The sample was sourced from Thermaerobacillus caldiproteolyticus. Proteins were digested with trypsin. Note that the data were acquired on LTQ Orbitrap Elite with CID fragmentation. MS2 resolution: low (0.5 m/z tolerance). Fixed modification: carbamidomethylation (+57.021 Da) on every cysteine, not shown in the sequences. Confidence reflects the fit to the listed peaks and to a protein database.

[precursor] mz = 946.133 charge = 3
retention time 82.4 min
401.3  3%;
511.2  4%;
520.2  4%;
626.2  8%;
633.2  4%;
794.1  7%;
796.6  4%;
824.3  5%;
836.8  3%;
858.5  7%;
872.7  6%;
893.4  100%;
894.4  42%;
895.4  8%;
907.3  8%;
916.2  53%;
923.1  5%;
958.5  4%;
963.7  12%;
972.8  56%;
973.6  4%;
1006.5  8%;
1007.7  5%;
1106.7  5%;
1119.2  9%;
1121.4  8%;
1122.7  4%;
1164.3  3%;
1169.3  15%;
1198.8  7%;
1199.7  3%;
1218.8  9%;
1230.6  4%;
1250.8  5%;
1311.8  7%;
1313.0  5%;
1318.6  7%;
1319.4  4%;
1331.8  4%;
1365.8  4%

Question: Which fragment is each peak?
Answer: 401.3: b4+, 511.2: y4+, 794.1: b14++, 796.6: y7+, 858.5: b15++, 893.4: y8+, 894.4: y8+ isotope, 907.3: b16-H2O++ or y24-H2O+++, 916.2: b16++, 963.7: b17-H2O++, 972.8: b17++, 1006.5: y9+, 1007.7: y9+ isotope, 1121.4: y10+, 1169.3: y20++, 1198.8: b11+, 1199.7: b11+ isotope, 1218.8: y21++, 1311.8: b12+, 1313.0: b12+ isotope, 1318.6: y23++, 1365.8: y12+

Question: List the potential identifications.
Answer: VTAEVTPHHLLLCDEDIPGIDSNYK
Probability correct: 0.99
Competing matches: none